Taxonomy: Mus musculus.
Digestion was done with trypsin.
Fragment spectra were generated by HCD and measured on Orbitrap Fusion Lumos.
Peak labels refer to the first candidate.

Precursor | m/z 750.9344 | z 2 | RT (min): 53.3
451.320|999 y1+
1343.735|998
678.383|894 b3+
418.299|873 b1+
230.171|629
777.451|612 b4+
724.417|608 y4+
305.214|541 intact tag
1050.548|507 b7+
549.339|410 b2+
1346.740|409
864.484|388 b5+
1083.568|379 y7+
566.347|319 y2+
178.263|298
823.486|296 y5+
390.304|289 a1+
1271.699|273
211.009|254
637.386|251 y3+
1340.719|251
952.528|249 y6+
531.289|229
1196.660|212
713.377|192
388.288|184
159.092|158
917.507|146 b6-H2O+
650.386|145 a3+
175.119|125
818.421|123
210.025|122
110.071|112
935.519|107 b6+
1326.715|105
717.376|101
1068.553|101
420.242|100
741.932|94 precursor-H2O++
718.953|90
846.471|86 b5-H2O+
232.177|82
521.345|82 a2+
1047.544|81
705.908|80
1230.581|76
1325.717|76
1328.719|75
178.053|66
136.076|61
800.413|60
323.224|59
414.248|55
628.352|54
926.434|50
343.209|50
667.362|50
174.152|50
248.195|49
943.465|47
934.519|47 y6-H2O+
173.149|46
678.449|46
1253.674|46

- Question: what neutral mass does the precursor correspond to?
  The calculation (m/z − 1.00728) × 2 returns 1499.854 Da.

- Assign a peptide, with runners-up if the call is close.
  - (+304.21)-LMEVSADK(+304.21) | firm

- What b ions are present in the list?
  b1, b2, b3, b4, b5, b6 and b7.